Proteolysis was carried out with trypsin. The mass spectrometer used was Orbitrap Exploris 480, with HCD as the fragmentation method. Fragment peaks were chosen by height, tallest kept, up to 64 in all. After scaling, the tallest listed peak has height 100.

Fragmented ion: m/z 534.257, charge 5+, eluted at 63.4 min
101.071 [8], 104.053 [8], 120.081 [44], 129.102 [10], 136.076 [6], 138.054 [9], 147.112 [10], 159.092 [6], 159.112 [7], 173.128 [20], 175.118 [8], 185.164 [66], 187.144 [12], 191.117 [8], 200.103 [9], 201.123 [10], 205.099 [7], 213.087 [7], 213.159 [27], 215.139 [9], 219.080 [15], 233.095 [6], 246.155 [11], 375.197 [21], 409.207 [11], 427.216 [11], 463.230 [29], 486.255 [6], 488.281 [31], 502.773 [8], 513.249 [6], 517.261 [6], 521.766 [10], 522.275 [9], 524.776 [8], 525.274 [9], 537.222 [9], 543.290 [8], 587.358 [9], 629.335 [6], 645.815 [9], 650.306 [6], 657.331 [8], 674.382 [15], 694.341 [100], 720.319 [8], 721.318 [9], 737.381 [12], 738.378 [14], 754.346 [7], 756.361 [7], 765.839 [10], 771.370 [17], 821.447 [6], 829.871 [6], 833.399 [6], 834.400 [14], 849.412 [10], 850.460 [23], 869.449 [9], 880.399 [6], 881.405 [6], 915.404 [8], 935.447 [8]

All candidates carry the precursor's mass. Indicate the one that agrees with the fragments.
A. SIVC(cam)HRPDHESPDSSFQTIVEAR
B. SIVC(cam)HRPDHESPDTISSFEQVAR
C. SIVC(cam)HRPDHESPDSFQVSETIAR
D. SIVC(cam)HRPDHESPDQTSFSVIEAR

D, i.e. SIVC(cam)HRPDHESPDQTSFSVIEAR.

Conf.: near certain, 99%
Fragment annotation:
* 101.071 = imm(Q)
* 120.081 = imm(F)
* 173.128 = a2
* 175.118 = y1
* 201.123 = b2
* 246.155 = y2
* 375.197 = y3
* 488.281 = y4
* 674.382 = y6
* 765.839 = b13^2
* 821.447 = y7
* 829.871 = b14^2
* 833.399 = b7-17
* 880.399 = b15^2
* 915.404 = b16-17^2